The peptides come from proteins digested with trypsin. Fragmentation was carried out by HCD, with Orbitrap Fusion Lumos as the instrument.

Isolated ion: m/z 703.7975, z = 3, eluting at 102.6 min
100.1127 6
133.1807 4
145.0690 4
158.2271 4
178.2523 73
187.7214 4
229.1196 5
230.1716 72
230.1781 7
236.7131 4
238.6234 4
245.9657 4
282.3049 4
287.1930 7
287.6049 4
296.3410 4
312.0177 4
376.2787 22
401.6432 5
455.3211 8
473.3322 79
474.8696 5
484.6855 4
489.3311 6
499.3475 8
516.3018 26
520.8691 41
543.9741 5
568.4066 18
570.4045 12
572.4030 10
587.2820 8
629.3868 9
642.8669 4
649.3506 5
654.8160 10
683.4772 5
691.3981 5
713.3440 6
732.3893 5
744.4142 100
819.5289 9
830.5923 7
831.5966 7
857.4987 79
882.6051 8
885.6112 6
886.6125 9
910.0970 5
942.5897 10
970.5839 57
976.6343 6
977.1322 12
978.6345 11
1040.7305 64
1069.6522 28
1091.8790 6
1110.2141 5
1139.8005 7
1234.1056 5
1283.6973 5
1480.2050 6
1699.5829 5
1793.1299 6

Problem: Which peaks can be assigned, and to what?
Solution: 229.1196 int(LD) | 230.1716 intact tag | 287.1930 b1 | 376.2787 y1 | 455.3211 y2-H2O | 473.3322 y2 | 516.3018 b3 | 520.8691 y5^2 | 568.4066 int(PIK(+229.16)) | 570.4045 y6^2 | 629.3868 b4 | 744.4142 b5 | 830.5923 y3 | 831.5966 y3 M+1 | 857.4987 b6 | 942.5897 a7 | 970.5839 b7 | 1040.7305 y5 | 1069.6522 b8 | 1139.8005 y6

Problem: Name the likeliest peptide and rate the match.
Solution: (+229.16)-GTQLDLLVPIK(+229.16)PK(+229.16) - 99%

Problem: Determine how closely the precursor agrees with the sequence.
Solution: Using the theoretical m/z of 703.7920, one obtains an error of +7.8 ppm.

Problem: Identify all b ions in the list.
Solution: b1, b3, b4, b5, b6, b7 and b8.

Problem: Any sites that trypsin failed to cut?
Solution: Count: 0.

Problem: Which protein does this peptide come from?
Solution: Transcriptional regulator, MerR family (Dhaf_0114, B8FZA0), residues 315 to 327.